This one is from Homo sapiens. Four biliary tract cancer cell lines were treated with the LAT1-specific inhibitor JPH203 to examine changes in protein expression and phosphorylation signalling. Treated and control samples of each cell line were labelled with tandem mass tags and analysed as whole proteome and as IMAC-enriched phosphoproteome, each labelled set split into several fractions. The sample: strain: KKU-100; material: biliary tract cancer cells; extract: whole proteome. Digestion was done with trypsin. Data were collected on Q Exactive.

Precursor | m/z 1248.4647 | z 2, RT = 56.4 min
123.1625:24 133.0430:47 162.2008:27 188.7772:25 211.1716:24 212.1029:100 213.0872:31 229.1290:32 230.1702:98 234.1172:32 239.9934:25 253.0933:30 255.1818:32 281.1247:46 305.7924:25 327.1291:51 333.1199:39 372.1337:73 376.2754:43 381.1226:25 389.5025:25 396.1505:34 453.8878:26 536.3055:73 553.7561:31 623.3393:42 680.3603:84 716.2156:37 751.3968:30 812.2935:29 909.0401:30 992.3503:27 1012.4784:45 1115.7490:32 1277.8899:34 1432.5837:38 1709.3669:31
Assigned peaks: {"376.2754": "y1", "536.3055": "y2", "623.3393": "y3", "680.3603": "y4", "751.3968": "y5", "1012.4784": "y7", "327.1291": "int DPN", "333.1199": "int TC[Carbamidomethyl]A", "372.1337": "int PNC[Carbamidomethyl]", "133.0430": "imm. C(cam)", "230.1702": "intact tag"}
ID: [Acetyl]-M[Oxidation]DPNC[Carbamidomethyl]SC[Carbamidomethyl]AAGDSC[Carbamidomethyl]TC[Carbamidomethyl]AGSC[Carbamidomethyl]K[TMT6plex] 90%
Modifications: acetylation on the N-terminus, oxidation on M1, carbamidomethylation on C5, carbamidomethylation on C7, carbamidomethylation on C13, carbamidomethylation on C15, carbamidomethylation on C19 and a TMT 6/10/11-plex tag on K20 | Formula: C89[13C]4H151N28[15N]O39S6 | Calculated monoisotopic mass: 2494.9153 Da | Mass error: -0.2 ppm | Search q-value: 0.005 | Observed mass: 2494.915 Da